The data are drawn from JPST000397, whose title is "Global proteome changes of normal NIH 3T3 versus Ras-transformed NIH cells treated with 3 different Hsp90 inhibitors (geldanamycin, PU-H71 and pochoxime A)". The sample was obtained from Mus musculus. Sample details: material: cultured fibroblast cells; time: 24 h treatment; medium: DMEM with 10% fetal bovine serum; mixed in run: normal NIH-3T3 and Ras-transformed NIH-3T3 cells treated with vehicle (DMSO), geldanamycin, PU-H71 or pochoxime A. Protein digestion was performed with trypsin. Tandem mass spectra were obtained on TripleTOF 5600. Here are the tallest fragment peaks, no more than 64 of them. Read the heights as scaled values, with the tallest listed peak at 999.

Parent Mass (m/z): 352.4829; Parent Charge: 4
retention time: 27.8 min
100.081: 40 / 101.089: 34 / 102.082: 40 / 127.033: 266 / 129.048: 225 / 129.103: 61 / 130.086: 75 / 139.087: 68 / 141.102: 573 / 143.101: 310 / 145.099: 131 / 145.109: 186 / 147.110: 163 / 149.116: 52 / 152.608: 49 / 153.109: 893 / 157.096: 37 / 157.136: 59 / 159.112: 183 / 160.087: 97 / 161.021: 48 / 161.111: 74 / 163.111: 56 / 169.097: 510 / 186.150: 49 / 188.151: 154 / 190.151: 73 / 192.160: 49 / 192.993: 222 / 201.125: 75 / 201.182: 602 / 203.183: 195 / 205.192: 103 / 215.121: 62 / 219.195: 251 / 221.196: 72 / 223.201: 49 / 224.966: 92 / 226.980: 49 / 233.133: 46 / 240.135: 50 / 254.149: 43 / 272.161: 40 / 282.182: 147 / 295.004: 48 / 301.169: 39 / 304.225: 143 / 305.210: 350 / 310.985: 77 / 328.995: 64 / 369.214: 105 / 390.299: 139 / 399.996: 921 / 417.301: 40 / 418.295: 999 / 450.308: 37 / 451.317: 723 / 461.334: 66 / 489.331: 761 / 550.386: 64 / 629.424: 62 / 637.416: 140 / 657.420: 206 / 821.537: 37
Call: (+304.21)-LAPALSVK(+304.21)
Match confidence: 99%
Other candidates: none
PTMs: an iTRAQ 8-plex tag on the N-terminus and an iTRAQ 8-plex tag on K8
Molecular formula: C51[13C]14H115N15[15N]2O16
Explained intensity: 34%
Bond coverage: 7 of 7
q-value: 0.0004
Precursor neutral mass: 1405.902 Da
Residues whose order the peaks leave open: none
Matched peaks: 418.30 b1, 489.33 b2, 451.32 y1, 305.21 whole tag, 657.42 b4, 282.18 int(PAL), 637.42 y3, 390.30 a1, 369.21 int(PALS), 461.33 a2, 550.39 y2, 629.42 a4, 240.14 int(APA), 254.15 int(ALS-H2O), 272.16 int(ALS), 821.54 y5